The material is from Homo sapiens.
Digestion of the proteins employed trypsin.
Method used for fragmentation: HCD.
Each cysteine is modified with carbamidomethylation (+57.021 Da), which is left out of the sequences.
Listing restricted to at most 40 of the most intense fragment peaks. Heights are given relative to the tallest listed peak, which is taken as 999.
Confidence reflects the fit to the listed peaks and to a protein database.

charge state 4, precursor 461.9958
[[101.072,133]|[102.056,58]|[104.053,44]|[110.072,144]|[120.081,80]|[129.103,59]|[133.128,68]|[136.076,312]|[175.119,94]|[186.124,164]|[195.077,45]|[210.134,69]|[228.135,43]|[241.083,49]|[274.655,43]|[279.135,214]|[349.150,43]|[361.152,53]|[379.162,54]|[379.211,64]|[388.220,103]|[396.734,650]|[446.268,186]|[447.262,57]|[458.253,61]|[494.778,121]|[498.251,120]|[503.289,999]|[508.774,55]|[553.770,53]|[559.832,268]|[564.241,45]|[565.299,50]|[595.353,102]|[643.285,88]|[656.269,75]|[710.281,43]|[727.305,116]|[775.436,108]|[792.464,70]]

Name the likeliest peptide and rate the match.
* YSQYNALNVPLHNRR: firm

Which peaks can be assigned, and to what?
y(8)^2 503.289
y(6)^2 396.734
imm(Y) 136.076
y(9)^2 559.832
y(7)^2 446.268
imm(H) 110.072
imm(Q) 101.072
y(8)-NH3^2 494.778
b(6) 727.305
y(6)-NH3 775.436
y(6)-NH3^2 388.220
y(10)^2 595.353
y(1) 175.119
b(5) 656.269
y(6) 792.464
b(3) 379.162
b(3)-H2O 361.152
y(4)-NH3 565.299
b(6)-NH3 710.281
YNA internal 349.150
LN internal 228.135